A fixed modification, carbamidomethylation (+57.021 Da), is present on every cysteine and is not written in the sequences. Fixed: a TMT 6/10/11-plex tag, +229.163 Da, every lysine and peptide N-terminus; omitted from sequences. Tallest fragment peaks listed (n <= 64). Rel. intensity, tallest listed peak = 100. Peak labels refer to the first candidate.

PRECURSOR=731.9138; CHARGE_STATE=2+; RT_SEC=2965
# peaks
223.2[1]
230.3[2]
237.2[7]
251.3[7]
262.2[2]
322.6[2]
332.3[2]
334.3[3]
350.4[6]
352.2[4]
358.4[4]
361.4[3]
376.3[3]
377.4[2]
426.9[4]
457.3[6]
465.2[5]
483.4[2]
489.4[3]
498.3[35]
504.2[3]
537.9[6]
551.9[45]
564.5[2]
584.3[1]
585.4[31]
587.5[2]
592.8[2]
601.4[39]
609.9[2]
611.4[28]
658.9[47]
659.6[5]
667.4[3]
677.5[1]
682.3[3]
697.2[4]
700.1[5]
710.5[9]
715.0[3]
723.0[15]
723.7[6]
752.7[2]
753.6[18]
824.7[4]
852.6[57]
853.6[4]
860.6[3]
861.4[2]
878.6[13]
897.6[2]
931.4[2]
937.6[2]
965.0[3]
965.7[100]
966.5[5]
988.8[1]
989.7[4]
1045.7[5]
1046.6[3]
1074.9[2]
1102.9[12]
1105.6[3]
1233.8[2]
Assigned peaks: y2+ 262.2, y3+ 361.4, y4+ 498.3, y5+ 611.4, y6+ 710.5, y8+ 878.6, y10+ 1105.6, b1+ 358.4, b2+ 457.3, b3+ 585.4, b5+ 753.6, b6+ 852.6, b7+ 965.7, b8+ 1102.9, b8++ 551.9, b9++ 601.4, b10++ 658.9, y8-H2O+ 860.6, y9-NH3+ 989.7, p-H2O++ 723.0, b6+ isotope 853.6
Suggested sequence: QVQPAVLHVDQ [secure, 99%]
Theoretical neutral mass: 1461.8143 Da; Precursor mass error: -0.8 ppm; Matched intensity: 78%; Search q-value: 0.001; From protein: Caveolae-associated protein 2 (Cavin2, Q63918); Protein's organism: Mus musculus; Precursor neutral mass: 1461.813 Da; Stretches of unproven order: P4-A5

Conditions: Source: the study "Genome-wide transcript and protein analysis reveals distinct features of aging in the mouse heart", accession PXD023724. The analysed material came from Mus musculus. Recorded for this sample: strain: Diversity Outbred; material: heart; mixed in run: 10 mice of ages 6, 12 and 18 months, both sexes. Protease used: trypsin. The spectra come from Orbitrap Fusion, and fragmentation was by CID. MS2 resolution: low (0.5 m/z tolerance).